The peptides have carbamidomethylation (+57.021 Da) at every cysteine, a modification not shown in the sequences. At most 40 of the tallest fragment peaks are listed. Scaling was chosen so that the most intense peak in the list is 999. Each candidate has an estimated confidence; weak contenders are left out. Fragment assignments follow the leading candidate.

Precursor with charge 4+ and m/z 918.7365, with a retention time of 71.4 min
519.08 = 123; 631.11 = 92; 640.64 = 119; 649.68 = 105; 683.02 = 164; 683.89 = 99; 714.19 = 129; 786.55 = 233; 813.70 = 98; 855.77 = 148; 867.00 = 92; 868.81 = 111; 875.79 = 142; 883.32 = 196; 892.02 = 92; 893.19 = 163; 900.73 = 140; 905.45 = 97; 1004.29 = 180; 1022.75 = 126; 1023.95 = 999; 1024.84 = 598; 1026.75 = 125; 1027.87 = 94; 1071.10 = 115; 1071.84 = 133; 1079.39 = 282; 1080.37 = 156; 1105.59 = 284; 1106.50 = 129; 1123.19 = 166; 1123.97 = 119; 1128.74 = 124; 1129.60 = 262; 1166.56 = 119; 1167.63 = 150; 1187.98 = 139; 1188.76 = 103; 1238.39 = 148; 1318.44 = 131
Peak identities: {"y18++": 1023.95, "y7+": 786.55, "y20++": 1123.19, "y18+++": 683.02, "y21++": 1187.98, "b25++": 1318.44, "b14++": 714.19, "b32+++ or y31+++": 1128.74, "y9++": 519.08, "y32+++ or b33+++": 1166.56, "b13++": 649.68, "b16++": 813.70, "y24+++": 892.02}
ID: SSLATMAHAQSLVEAQPNVDKLVEDHLAVQSLIR with an M+1 precursor (0.65); else SSLATMAHAQSLVEAQPN(deam)VDKLVEDHLAVQSLIR (0.10); else SSLATMAHAQ(deam)SLVEAQPNVDKLVEDHLAVQSLIR (0.05)
Precursor neutral mass: 3670.917 Da (M+1 peak)

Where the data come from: Taxonomy: Mus musculus. The sample: run type: fraction series; material: brain; extract: whole proteome, in-gel tryptic digest; fraction: 5. The peptides come from proteins digested with trypsin. Spectra were recorded on LTQ Orbitrap using CID fragmentation. Fragment tolerance: 0.5 m/z.